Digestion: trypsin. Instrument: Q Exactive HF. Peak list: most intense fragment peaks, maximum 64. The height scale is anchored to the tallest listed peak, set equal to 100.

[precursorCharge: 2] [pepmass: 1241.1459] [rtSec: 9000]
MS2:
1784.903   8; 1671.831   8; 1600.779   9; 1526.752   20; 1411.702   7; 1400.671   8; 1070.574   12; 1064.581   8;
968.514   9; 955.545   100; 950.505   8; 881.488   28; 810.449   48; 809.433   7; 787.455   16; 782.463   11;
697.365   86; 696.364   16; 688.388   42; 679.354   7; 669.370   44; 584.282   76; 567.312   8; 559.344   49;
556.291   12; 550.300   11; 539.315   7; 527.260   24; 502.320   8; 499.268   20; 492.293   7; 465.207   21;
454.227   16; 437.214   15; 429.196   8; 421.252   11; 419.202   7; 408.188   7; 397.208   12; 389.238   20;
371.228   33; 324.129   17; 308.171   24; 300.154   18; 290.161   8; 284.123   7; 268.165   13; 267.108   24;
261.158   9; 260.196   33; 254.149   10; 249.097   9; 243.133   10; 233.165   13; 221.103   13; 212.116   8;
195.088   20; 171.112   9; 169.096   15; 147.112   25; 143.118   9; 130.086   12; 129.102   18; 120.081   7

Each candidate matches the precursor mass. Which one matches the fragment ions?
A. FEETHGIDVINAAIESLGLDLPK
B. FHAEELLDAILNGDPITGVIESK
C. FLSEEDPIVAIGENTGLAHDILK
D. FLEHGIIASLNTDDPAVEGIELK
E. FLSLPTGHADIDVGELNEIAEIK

D, sequence FLEHGIIASLNTDDPAVEGIELK. Matches (b and y ions) = 1 for A, 1 for B, 4 for C, 22 for D and 4 for E.

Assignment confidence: 0.99
Peak identities:
- 147.112: y1 +K
- 260.196: y2 +L
- 389.238: y3 +E
- 502.320: y4 +I
- 559.344: y5 +G
- 688.388: y6 +E
- 787.455: y7 +V
- 955.545: y9 +PA
- 1070.574: y10 +D
- 1400.671: y13 +NTD
- 1600.779: y15 +SL
- 1671.831: y16 +A
- 1784.903: y17 +I
- 261.158: b2 +FL
- 527.260: b4 +EH
- 584.282: b5 +G
- 697.365: b6 +I
- 810.449: b7 +I
- 881.488: b8 +A
- 968.514: b9 +S
- 1411.702: b13
- 1526.752: b14 +D
- 129.102: y1-H2O
- 130.086: y1-NH3
- 371.228: y3-H2O
- 679.354: b6-H2O
- 950.505: b9-H2O
- 233.165: a2
- 499.268: a4
- 556.291: a5
- 669.370: a6
- 143.118: int(GI-CO)
- 169.096: int(PA)
- 171.112: int(GI)
- 195.088: int(HG)
- 243.133: int(LE)
- 249.097: int(EH-H2O)
- 267.108: int(EH)
- 268.165: int(PAV)
- 284.123: int(DPA)
- 300.154: int(AVE)
- 308.171: int(HGI)
- 324.129: int(EHG)
- 397.208: int(PAVE)
- 421.252: int(HGII)
- 429.196: int(EGIE)
- 437.214: int(LEHG)
- 454.227: int(PAVEG)
- 567.312: int(PAVEGI)
- 120.081: immonium F